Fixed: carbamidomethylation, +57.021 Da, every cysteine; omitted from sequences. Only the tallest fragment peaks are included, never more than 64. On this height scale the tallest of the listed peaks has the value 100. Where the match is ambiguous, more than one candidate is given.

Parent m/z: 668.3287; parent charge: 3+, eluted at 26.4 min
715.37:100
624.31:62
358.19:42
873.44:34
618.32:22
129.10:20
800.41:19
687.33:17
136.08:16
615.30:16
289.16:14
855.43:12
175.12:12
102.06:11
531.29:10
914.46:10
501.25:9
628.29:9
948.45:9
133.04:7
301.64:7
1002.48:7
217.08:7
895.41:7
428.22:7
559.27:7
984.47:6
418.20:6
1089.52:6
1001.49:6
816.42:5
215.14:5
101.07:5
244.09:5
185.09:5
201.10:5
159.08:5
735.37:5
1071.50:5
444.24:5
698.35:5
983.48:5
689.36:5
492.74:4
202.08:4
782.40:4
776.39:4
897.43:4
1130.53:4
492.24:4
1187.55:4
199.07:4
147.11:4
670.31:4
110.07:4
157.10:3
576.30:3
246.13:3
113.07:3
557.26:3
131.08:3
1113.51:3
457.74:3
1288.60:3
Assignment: KSVEDQLNSEGTPSLENR 0.99
Monoisotopic mass: 2001.9603 Da; Matched intensity: 69%; Bonds covered: 14 of 17; Precursor neutral mass: 2001.964 Da; Residues the ladder does not order: K1-E4
Assignments:
ion	m/z
y1	175.12
y2	289.16
y3	418.20
y4	531.29
y5	618.32
y6	715.37
y6^2+	358.19
y7	816.42
y8	873.44
y9	1002.48
y10	1089.52
b4	444.24
b5	559.27
b6	687.33
b7	800.41
b8	914.46
b8^2+	457.74
b9	1001.49
b9^2+	501.25
b10	1130.53
b11	1187.55
b12	1288.60
y6-NH3	698.35
y8-H2O	855.43
y8-H2O^2+	428.22
y10-H2O	1071.50
b7-H2O	782.40
b8-NH3	897.43
b9-H2O	983.48
b9-H2O^2+	492.24
b10-NH3	1113.51
b10-NH3^2+	557.26
internal-GT-CO	131.08
internal-PS-CO	157.10
internal-GT	159.08
internal-PS	185.09
internal-SE-H2O	199.07
internal-NS	202.08
internal-SE	217.08
internal-DQ	244.09
imm. Q	101.07
imm. E	102.06
b9-H2O^2+ isotope	492.74
Apparently also in the isolation window: LGHIQDACYGDSGGPMVTK, charge 3, m/z 669.31; its peaks: y1 147.11, y7 689.36, b7 735.37, y8 776.39, b8 895.41, y10 948.45

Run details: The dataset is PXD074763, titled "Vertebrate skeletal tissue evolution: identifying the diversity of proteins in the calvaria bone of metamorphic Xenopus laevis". Sample organism: Xenopus laevis. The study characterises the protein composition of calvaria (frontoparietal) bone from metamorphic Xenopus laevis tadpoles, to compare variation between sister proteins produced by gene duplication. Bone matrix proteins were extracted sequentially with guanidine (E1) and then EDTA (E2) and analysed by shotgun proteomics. The sample: material: calvaria bone (frontoparietal); time: stage NF60 (metamorphic tadpole). For digestion, trypsin was used. The mass spectrometer used was Q Exactive HF-X, with HCD as the fragmentation method.